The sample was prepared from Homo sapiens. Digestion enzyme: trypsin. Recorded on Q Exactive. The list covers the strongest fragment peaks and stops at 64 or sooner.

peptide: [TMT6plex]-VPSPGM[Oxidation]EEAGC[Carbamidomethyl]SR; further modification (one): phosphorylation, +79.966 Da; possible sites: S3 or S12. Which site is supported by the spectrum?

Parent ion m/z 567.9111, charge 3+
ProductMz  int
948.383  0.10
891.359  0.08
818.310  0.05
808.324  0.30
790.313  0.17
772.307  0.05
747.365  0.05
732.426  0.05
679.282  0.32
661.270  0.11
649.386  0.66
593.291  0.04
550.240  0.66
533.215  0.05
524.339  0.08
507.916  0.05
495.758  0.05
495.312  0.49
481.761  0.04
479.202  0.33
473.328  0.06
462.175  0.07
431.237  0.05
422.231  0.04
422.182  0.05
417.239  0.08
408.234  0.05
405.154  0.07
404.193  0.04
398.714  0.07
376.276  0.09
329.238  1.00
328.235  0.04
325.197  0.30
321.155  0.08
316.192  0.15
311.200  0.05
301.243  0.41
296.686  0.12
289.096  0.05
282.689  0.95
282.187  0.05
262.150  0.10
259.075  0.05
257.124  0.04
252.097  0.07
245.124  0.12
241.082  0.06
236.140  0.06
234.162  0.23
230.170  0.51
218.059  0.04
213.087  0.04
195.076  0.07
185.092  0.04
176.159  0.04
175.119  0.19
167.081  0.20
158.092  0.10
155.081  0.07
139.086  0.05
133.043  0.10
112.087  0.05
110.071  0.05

The modification is placed on S3, which gives [TMT6plex]-VPS[Phospho]PGM[Oxidation]EEAGC[Carbamidomethyl]SR. y4 at 479.202, y5 at 550.240 and y6 at 679.282 can be matched with the modification on S3, but not with it on S12.

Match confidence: 0.99
Fragment matches:
112.09: imm(R-17)
133.04: imm(C(cam))
155.08: int PG
158.09: y1-17
175.12: y1
218.06: int GC[Carbamidomethyl]
230.17: whole tag
245.12: y2-17
262.15: y2
289.10: int AGC[Carbamidomethyl]
301.24: a1
329.24: b1
405.15: y3-17
422.18: y3
462.18: y4-17
479.20: y4
495.31: b3-98
533.22: y5-17
550.24: y5
593.29: b3
649.39: b5-98
661.27: y6-18
679.28: y6
747.37: b5
790.31: y7-18
808.32: y7
891.36: y8-64
948.38: y9-64